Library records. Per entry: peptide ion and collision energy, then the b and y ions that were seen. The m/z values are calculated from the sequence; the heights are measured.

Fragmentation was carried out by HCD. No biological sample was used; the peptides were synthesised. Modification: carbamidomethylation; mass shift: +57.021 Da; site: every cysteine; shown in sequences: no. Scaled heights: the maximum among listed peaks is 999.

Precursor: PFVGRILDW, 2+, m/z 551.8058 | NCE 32
205.097 (90) [y1]
245.128 (400) [b2]
279.163 (40) [b5 2+]
320.124 (90) [y2]
335.705 (20) [b6 2+]
344.197 (30) [b3]
392.247 (10) [b7 2+]
433.208 (10) [y3]
449.761 (80) [b8 2+]
557.319 (50) [b5]
670.404 (40) [b6]
702.393 (20) [y5]
759.415 (450) [y6]
783.488 (90) [b7]
858.483 (999) [y7]
898.515 (190) [b8]
1005.552 (729) [y8]

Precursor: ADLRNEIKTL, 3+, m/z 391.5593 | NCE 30
132.102 (300) [y1]
187.071 (400) [b2]
228.632 (50) [b4 2+]
233.150 (999) [y2]
361.245 (380) [y3]
437.261 (200) [y7 2+]
474.329 (140) [y4]
493.803 (569) [y8 2+]
551.317 (500) [y9 2+]
570.299 (80) [b5]
699.342 (110) [b6]
717.414 (50) [y6]
812.426 (70) [b7]

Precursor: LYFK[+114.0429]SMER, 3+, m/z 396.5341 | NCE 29
175.119 (170) [y1]
277.155 (120) [b2]
304.162 (110) [y2]
382.690 (60) [y5 2+]
435.202 (150) [y3]
456.224 (160) [y6 2+]
522.234 (999) [y4]
537.755 (20) [y7 2+]
764.372 (240) [y5]
911.440 (50) [y6]

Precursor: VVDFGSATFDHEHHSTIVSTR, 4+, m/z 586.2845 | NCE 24
175.119 (10) [y1]
199.144 (210) [b2]
314.171 (60) [b3]
450.749 (30) [y8 2+]
519.278 (20) [y9 2+]
579.948 (30) [y15 3+]
608.959 (50) [y16 3+]
627.966 (170) [y17 3+]
652.329 (20) [y11 2+]
676.399 (10) [y6]
676.989 (160) [y18 3+]
709.842 (20) [y12 2+]
715.331 (999) [y19 3+]
748.354 (160) [y20 3+]
763.431 (30) [y7]
783.376 (40) [y13 2+]
833.900 (70) [y14 2+]
869.419 (40) [y15 2+]
912.935 (30) [y16 2+]
941.446 (80) [y17 2+]
1014.980 (10) [y18 2+]

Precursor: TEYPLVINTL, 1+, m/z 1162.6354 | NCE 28
231.098 (110) [b2]
233.150 (20) [y2]
347.193 (50) [y3]
394.161 (250) [b3]
460.277 (40) [y4]
491.214 (210) [b4]
559.345 (50) [y5]
604.298 (380) [b5]
703.366 (999) [b6]
769.482 (559) [y7]
816.450 (390) [b7]
930.493 (80) [b8]
932.545 (190) [y8]
1031.541 (90) [b9]

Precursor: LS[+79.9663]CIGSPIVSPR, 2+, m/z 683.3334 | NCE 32
175.119 (30) [y1]
272.172 (80) [y2]
281.090 (10) [b2]
334.708 (50) [y6 2+]
359.204 (240) [y3]
441.120 (10) [b3]
458.272 (90) [y4]
571.356 (30) [y5]
668.409 (709) [y6]
755.441 (190) [y7]
812.462 (999) [y8]
925.547 (220) [y9]
1085.577 (50) [y10]

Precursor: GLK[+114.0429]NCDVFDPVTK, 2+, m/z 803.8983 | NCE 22
147.113 (90) [y1]
248.160 (170) [y2]
413.251 (519) [b3]
444.282 (829) [y4]
527.294 (110) [b4]
559.309 (260) [y5]
687.324 (80) [b5]
706.377 (230) [y6]
718.846 (999) [y11 2+]
730.846 (100) [b12 2+]
775.388 (220) [y12 2+]
802.351 (100) [b6]
805.445 (80) [y7]
901.420 (200) [b7]
920.472 (150) [y8]
1048.488 (190) [b8]
1080.503 (180) [y9]
1163.515 (539) [b9]
1194.546 (629) [y10]
1359.636 (140) [b11]
1460.684 (90) [b12]

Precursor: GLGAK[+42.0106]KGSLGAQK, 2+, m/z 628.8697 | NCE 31
147.113 (320) [y1]
171.113 (210) [b2]
228.134 (300) [b3]
275.171 (120) [y2]
299.171 (320) [b4]
403.230 (120) [y4]
469.277 (280) [b5]
479.788 (280) [y9 2+]
515.306 (120) [y10 2+]
543.817 (999) [y11 2+]
660.367 (729) [y7]
788.462 (609) [y8]
958.568 (290) [y9]
982.568 (110) [b11]
1086.627 (230) [y11]
1110.627 (110) [b12]

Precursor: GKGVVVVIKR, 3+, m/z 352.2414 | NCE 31
175.119 (609) [y1]
186.124 (180) [b2]
208.653 (70) [y3 2+]
243.145 (20) [b3]
258.187 (140) [y4 2+]
303.214 (370) [y2]
307.721 (140) [y5 2+]
342.214 (170) [b4]
357.255 (200) [y6 2+]
406.789 (30) [y7 2+]
416.298 (939) [y3]
435.300 (120) [y8 2+]
441.282 (330) [b5]
499.348 (10) [y9 2+]
515.366 (999) [y4]
540.350 (170) [b6]
614.435 (539) [y5]
639.419 (30) [b7]
713.503 (250) [y6]

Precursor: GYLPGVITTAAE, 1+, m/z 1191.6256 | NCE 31
221.092 (110) [b2]
290.135 (60) [y3]
334.176 (260) [b3]
431.229 (80) [b4]
488.250 (170) [b5]
492.230 (90) [y5]
587.319 (999) [b6]
605.314 (80) [y6]
700.403 (290) [b7]
801.451 (110) [b8]
858.457 (689) [y9]
902.498 (100) [b9]

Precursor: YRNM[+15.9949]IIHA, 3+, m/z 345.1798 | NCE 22
160.589 (20) [b2 2+]
217.611 (50) [b3 2+]
227.114 (589) [y2]
291.129 (450) [b4 2+]
300.662 (60) [y5 2+]
320.172 (210) [b2]
340.198 (999) [y3]
347.671 (40) [b5 2+]
357.684 (90) [y6 2+]
434.215 (869) [b3]
435.734 (879) [y7 2+]
453.282 (460) [y4]
472.742 (40) [b7 2+]
581.250 (390) [b4]
600.317 (30) [y5]
694.334 (50) [b5]
714.360 (20) [y6]
807.418 (40) [b6]

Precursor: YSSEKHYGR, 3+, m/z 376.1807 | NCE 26
175.119 (80) [y1]
232.140 (90) [y2]
251.103 (50) [b2]
266.635 (130) [y4 2+]
330.682 (110) [y5 2+]
395.204 (360) [y3]
438.720 (370) [y7 2+]
482.236 (999) [y8 2+]
532.263 (529) [y4]
660.358 (120) [y5]
732.331 (20) [b6]
789.400 (50) [y6]